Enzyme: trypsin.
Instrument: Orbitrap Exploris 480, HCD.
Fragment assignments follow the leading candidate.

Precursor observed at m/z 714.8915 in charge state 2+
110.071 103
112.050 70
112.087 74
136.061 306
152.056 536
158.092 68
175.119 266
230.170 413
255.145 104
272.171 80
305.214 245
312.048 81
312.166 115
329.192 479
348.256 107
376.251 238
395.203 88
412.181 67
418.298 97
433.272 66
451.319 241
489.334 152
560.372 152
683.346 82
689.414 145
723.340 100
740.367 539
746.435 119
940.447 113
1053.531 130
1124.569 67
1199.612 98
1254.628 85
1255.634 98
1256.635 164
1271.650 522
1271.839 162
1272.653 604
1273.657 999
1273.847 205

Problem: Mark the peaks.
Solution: 112.087 -> imm(R-NH3), 158.092 -> y1-NH3, 175.119 -> y1, 255.145 -> y2-NH3, 272.171 -> y2, 305.214 -> tag ion, 312.166 -> y3-NH3, 329.192 -> y3, 348.256 -> a1, 376.251 -> b1, 412.181 -> internal-PGAEG, 489.334 -> b2, 560.372 -> b3, 683.346 -> y7, 689.414 -> b4, 723.340 -> y8-NH3, 740.367 -> y8, 746.435 -> b5, 940.447 -> y10, 1053.531 -> y11

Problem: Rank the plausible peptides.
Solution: (tmtpro)-ALAEGPGAEGPR
Assignment confidence: 99%
Could also be: none in contention

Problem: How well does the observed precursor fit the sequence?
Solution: A theoretical m/z of 714.8919 puts the error at -0.6 ppm.